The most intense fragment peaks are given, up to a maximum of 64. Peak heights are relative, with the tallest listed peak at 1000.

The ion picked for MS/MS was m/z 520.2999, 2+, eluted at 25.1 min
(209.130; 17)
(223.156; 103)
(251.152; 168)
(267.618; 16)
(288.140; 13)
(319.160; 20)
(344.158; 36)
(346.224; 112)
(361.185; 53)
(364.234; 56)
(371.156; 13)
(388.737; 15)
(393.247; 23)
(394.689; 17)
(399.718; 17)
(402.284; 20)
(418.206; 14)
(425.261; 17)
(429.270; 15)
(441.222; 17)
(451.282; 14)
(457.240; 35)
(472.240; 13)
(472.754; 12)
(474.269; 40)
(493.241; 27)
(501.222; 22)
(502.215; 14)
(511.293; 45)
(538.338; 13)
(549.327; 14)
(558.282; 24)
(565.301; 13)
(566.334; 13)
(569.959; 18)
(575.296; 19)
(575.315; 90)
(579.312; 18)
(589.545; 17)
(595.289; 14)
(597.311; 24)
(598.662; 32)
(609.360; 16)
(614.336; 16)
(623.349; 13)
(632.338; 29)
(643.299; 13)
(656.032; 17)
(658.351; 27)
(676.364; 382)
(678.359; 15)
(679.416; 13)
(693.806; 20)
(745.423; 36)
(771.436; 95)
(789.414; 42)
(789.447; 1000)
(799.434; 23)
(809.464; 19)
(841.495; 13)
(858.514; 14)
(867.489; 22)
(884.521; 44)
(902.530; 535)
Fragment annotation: 223.156 = a2; 251.152 = b2; 344.158 = y3-17; 346.224 = b3-18; 361.185 = y3; 364.234 = b3; 429.270 = int LLTT; 457.240 = y4-17; 474.269 = y4; 511.293 = p-18^2; 538.338 = a5; 558.282 = y5-17; 566.334 = b5; 575.315 = y5; 658.351 = y6-18; 676.364 = y6; 679.416 = b6; 771.436 = y7-18; 789.447 = y7; 884.521 = y8-18; 902.530 = y8
Assignment: HLLTTLGER
Probability: 99%
PTMs: none
Elemental formula: C45H78N14O14
Calculated monoisotopic mass: 1038.5822 Da
Explained intensity: 78%
Cleavages seen: 6 of 8
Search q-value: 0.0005

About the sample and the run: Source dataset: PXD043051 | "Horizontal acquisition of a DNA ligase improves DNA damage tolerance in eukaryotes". Taxon: Adineta vaga. Sample conditions: material: whole animal soluble protein extract. Proteolytic enzyme: trypsin. The mass spectrometer used for acquisition was timsTOF Pro.